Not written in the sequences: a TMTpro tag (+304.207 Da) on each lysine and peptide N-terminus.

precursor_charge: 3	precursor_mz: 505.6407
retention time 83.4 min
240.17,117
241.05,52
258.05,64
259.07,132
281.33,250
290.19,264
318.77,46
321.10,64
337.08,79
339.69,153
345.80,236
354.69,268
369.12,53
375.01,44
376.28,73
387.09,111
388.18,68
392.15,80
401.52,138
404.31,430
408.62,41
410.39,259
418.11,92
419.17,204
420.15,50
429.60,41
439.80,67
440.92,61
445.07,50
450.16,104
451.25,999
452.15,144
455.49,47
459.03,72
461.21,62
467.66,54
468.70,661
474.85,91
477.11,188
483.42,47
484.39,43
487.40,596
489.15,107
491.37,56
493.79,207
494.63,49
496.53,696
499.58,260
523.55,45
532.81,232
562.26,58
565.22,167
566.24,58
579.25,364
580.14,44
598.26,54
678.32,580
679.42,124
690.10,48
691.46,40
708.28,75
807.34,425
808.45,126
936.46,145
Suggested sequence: FLIEEQK
Chance of being right: 99%
Modified residues: only the fixed ones; Formula: C58[13C]14H117N11[15N]4O19; Theoretical neutral mass: 1513.9001 Da; Backbone bonds with an ion: 5 of 6; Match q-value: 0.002; Source protein: Large ribosomal subunit protein eL34 (RPL34, P49207); Taxon: Homo sapiens; Precursor neutral mass: 1513.900 Da; Specificity: one end was not made by the enzyme
Fragment annotation:
451.25,y1+
579.25,y2+
290.19,y2++
708.28,y3+
354.69,y3++
419.17,y4++
565.22,b2+
678.32,b3+
339.69,b3++
807.34,b4+
404.31,b4++
936.46,b5+
468.70,b5++
532.81,b6++
562.26,y2-NH3+
499.58,parent-H2O+++
566.24,b2+ isotope
580.14,y2+ isotope
679.42,b3+ isotope
808.45,b4+ isotope

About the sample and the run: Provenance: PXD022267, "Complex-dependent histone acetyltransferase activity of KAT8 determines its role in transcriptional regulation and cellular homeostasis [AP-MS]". The sample analysed here came from Homo sapiens. Recorded for this sample: strain: THP-1; material: cells, anti-FLAG immunoprecipitate; treatment: anti-FLAG pull-down; mixed bait: parental, FLAG-KANSL2, FLAG-KANSL3, FLAG-KAT8. enzyme=trypsin. These are CID spectra acquired on Orbitrap Fusion Lumos. Low-resolution MS/MS; allow 0.5 m/z on fragment masses.